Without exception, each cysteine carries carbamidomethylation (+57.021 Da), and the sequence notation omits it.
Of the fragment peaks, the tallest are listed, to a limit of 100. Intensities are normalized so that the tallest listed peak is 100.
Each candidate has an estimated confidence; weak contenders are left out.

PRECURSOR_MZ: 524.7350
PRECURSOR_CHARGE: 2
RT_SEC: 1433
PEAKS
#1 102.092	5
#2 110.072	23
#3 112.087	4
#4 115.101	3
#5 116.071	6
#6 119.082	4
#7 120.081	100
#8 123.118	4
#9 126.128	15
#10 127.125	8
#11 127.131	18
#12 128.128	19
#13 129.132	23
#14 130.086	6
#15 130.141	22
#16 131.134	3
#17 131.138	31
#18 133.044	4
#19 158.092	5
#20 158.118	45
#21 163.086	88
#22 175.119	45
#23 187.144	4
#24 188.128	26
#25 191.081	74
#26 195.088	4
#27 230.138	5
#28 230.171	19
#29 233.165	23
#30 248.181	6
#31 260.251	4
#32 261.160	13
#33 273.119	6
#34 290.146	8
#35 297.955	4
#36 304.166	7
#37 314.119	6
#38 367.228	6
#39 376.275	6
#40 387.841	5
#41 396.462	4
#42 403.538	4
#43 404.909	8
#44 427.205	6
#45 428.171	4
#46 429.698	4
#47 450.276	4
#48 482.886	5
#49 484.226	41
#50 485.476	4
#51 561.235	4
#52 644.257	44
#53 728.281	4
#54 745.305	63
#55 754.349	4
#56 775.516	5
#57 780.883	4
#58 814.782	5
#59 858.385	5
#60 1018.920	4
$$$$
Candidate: [Carbamyl]-FLTCGHDR
Confidence: very high, 99%
Elemental formula: C43H65N15O14S | Error: -0.2 ppm | Cleavages seen: 7 of 7 | Source protein: Echinoderm microtubule-associated protein-like 3 (EML3, Q32P44) | Position in protein: 612-619 | Neutral mass: 1047.455 Da | Order not shown by the fragments: none
Marked peaks:
mz,ion
175.119,y(1)
290.146,y(2)
427.205,y(3)
484.226,y(4)
644.257,y(5)
745.305,y(6)
858.385,y(7)
429.698,y(7)^2
191.081,b(1)
304.166,b(2)
158.092,y(1)-17
273.119,y(2)-17
314.119,y(5)-17^2
728.281,y(6)-17
163.086,a(1)
195.088,internal-GH
110.072,imm. H
112.087,imm. R-17
120.081,imm. F
133.044,imm. C(cam)

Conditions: The sample originates from Homo sapiens. The sample: strain: U1810; material: lung cancer cell line cells; time: 32 h after transfection; method: TMT-10plex, HiRIEF, Q Exactive. Proteolysis: trypsin. Fragmented using HCD.